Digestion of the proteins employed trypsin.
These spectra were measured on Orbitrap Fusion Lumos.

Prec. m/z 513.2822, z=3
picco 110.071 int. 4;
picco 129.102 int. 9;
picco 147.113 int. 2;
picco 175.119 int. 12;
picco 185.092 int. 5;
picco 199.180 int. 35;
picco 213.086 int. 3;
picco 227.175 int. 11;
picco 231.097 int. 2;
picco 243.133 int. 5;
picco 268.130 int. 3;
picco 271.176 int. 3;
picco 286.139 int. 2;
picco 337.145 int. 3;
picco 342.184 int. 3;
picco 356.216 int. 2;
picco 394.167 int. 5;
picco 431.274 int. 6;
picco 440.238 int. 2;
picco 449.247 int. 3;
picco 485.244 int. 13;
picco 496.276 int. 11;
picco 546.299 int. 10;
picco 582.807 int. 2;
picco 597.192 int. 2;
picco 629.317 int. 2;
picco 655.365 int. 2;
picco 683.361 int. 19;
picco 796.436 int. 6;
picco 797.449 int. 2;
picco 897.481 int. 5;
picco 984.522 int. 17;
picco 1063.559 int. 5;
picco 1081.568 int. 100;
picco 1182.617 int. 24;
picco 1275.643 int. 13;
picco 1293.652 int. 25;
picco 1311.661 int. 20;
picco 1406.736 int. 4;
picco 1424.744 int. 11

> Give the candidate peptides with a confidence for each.
1. LLETPSTLHDQKR - 0.99

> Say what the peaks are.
[(110.071, "H immonium"), (175.119, "y1"), (185.092, "int. PS"), (199.180, "a2"), (213.086, "int. ET-H2O"), (227.175, "b2"), (231.097, "int. ET"), (243.133, "int. LE"), (268.130, "int. TPS-H2O"), (286.139, "int. TPS"), (342.184, "y5 2+"), (356.216, "b3"), (431.274, "y3"), (440.238, "y7-H2O 2+"), (449.247, "y7 2+"), (546.299, "y4"), (582.807, "y10-H2O 2+"), (683.361, "y5"), (796.436, "y6"), (897.481, "y7"), (984.522, "y8"), (1063.559, "y9-H2O"), (1081.568, "y9"), (1182.617, "y10"), (1293.652, "y11-H2O"), (1311.661, "y11"), (1406.736, "y12-H2O"), (1424.744, "y12")]

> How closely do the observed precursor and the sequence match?
With a calculated m/z of 513.2826, the error comes to -0.8 ppm.

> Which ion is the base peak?
Peak m/z 1081.568 -> y9: the last 9 residues (PSTLHDQKR), charge 1+.

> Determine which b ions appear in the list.
b2 and b3.

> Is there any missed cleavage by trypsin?
missed=1; after K12.